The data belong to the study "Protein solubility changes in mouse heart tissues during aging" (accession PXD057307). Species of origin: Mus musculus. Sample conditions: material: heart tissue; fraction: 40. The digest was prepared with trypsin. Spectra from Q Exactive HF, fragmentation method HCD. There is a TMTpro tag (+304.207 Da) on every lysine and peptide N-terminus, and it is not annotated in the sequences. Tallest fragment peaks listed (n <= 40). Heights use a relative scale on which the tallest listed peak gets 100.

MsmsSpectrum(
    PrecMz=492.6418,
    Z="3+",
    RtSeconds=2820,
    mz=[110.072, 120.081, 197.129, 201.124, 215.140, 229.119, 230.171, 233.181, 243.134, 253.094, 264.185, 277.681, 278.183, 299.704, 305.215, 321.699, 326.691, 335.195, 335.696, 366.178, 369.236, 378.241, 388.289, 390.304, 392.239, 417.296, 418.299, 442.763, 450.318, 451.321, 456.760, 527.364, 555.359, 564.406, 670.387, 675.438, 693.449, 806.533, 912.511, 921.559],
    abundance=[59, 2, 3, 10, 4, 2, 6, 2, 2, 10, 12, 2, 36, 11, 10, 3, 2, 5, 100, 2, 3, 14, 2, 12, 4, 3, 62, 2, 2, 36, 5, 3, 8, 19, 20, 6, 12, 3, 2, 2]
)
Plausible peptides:
* LHDIEIK (confidence 35%)
* LHDLELK (confidence 30%)
* IHDLEIK (confidence 30%)
The I/L forms fit the peaks equally well.
Precursor neutral mass: 1474.904 Da
Fragment matches (top candidate): 110.072 imm(H); 201.124 DI-CO internal; 215.140 IE-CO internal; 229.119 DI internal; 243.134 IE internal; 253.094 HD internal; 278.183 b2(2+); 305.215 tag ion; 326.691 b3-H2O(2+); 335.696 b3(2+); 366.178 HDI internal; 390.304 a1; 392.239 b4(2+); 418.299 b1; 451.321 y1; 456.760 b5(2+); 527.364 a2; 555.359 b2; 564.406 y2; 670.387 b3; 675.438 y3-H2O; 693.449 y3; 806.533 y4; 912.511 b5; 921.559 y5